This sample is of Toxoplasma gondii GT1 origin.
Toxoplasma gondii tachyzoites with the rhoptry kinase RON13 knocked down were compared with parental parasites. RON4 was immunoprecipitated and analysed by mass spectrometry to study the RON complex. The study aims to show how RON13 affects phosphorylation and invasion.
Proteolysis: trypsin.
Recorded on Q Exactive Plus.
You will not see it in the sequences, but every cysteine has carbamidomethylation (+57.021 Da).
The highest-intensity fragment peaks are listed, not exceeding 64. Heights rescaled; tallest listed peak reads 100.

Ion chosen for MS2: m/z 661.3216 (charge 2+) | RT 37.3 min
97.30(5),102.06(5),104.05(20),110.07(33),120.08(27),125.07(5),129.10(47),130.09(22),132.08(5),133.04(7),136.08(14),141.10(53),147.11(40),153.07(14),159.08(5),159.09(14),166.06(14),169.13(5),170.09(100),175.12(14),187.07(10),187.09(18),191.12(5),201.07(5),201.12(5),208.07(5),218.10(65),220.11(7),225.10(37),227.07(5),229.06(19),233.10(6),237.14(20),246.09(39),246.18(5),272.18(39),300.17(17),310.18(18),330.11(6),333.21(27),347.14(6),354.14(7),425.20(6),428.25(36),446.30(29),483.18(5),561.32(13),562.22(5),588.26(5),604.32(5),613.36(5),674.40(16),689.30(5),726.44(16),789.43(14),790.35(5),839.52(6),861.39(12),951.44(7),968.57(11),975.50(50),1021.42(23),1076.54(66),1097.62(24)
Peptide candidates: {"NMTGEDLDLSVK": "99%"}
Modified residues: none; Precursor mass error: +4.2 ppm; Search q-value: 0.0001; Protein match: Rab GDP dissociation inhibitor (TGGT1_202380, A0A125YTR7); Residues: 436-447; Protein's organism: Toxoplasma gondii; Stretches of unproven order: N1-M2, G4-E5
Annotated peaks: 102.06 [immonium E], 104.05 [immonium M], 129.10 [y(1)-H2O], 130.09 [y(1)-NH3], 147.11 [y(1)], 218.10 [a(2)], 229.06 [b(2)-NH3], 246.09 [b(2)], 246.18 [y(2)], 330.11 [b(3)-NH3], 333.21 [y(3)], 347.14 [b(3)], 446.30 [y(4)], 561.32 [y(5)], 674.40 [y(6)], 789.43 [y(7)], 975.50 [y(9)], 1076.54 [y(10)]